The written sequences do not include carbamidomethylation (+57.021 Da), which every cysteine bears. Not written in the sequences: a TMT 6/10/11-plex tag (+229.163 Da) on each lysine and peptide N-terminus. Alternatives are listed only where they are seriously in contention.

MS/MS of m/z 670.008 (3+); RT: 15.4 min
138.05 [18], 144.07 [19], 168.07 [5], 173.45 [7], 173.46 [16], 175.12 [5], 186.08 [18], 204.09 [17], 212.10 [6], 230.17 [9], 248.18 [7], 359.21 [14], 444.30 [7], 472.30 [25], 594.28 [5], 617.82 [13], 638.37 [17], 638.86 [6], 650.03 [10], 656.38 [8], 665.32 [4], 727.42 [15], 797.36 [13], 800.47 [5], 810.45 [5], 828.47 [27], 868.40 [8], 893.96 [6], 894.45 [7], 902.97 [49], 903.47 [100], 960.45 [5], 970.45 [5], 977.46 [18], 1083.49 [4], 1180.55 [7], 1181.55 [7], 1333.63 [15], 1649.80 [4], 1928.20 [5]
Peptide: ELPSATPNTAGSSSTR plus O-linked sugar of composition HexNAc1 (+203.079 Da), site not determined, very likely
Annotation: HexNAc fragment oxonium (138.05), HexNAc fragment oxonium (144.07), HexNAc-2H2O oxonium (168.07), y1 (175.12), HexNAc-H2O oxonium (186.08), HexNAc oxonium (204.09), internal PN (212.10), intact tag (230.17), b1 (359.21), a2 (444.30), b2 (472.30), y6 (594.28), b4-H2O (638.37), b4 (656.38), y7 (665.32), b5 (727.42), a6 (800.47), b6-H2O (810.45), b6 (828.47), Y0 2+ (902.97), Y0 2+ M+1 (903.47), y10 (977.46), y14 (1333.63)

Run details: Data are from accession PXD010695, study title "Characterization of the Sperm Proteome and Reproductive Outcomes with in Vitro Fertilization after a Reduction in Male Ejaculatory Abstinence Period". The analysed material came from Homo sapiens. The sample: material: sperm from semen; clinical group: normal. Proteins were digested with trypsin. Spectra from Orbitrap Fusion, fragmentation method HCD.